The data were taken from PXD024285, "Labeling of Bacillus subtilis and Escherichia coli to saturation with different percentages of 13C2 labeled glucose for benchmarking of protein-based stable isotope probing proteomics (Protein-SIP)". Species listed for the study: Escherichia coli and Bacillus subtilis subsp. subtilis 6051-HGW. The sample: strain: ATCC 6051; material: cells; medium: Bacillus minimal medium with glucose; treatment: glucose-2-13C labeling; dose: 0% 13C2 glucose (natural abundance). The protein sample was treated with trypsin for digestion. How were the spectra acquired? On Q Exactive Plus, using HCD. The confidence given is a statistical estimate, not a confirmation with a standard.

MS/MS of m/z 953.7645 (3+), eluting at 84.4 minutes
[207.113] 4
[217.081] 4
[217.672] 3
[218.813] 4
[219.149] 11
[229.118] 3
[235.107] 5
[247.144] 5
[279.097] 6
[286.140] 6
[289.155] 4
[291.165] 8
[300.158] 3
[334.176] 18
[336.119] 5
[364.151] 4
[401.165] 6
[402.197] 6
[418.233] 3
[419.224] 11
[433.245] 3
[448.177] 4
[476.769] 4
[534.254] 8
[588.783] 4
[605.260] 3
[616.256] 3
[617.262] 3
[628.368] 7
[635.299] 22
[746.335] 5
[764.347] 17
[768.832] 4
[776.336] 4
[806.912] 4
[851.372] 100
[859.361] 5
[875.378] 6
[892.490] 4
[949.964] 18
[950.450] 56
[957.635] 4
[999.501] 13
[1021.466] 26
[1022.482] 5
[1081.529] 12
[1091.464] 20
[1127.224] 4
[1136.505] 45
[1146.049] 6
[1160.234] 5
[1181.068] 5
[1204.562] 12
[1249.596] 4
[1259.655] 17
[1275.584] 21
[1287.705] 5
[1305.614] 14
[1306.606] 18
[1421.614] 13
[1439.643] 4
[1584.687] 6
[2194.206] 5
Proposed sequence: MKDTEGNVTDIAYDGLDAVSETDQSGK
Estimated probability: 0.99
Mods: none
Calculated mass: 2858.2764 Da
Precursor mass error: -1.6 ppm
Bonds covered: 18 of 26
Source protein: tRNA nuclease WapA (wapA, Q07833)
Peak labels:
ion	m/z
y_3	291.165
y_4	419.224
y_5	534.254
y_6	635.299
y_7	764.347
y_8	851.372
y_9	950.450
y_10	1021.466
y_11	1136.505
y_12	1249.596
y_13	1306.606
y_14	1421.614
y_15	1584.687
b_5	605.260
b_7	776.336
b_8	875.378
b_10	1091.464
b_11	1204.562
b_12	1275.584
y_4-NH3	402.197
y_7-H2O	746.335
b_14-NH3²⁺	768.832
int AY-CO	207.113
int DT	217.081
int DI	229.118
int AY	235.107
int YD	279.097
int DGL	286.140
int YDG	336.119
int DGLD	401.165